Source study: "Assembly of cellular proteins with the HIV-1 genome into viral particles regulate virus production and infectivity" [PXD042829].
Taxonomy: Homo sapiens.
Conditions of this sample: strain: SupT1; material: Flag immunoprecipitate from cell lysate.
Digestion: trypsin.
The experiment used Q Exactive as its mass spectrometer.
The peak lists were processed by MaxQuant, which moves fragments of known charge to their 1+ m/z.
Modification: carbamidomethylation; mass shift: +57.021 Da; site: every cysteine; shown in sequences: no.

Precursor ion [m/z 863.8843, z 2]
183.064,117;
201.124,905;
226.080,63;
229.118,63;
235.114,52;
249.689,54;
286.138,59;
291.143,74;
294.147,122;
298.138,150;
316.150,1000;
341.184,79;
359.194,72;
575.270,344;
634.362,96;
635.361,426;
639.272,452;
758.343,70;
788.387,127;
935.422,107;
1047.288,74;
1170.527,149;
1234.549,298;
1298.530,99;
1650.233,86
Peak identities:
- y2, 294.147
- y5, 639.272
- y11, 1298.530
- b2, 201.124
- b3, 316.150
- y3-CH4SO, 359.194
- y5-CH4SO, 575.270
- b3-H2O, 298.138
- internal LD, 229.118
- internal DIG, 286.138
Best match: SLDIGNQM(+15.99)NVSEEM(+15.99)K
Probability correct: 90%
Molecular formula: C68H115N19O29S2
Calculated mass: 1725.7550 Da
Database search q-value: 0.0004
Source protein: SCY1-like protein 2 (SCYL2, Q6P3W7)
Taxon: Homo sapiens
Measured neutral mass: 1725.754 Da
Stretches of unproven order: S1-L2, G5-V10, S11-E13, M14-K15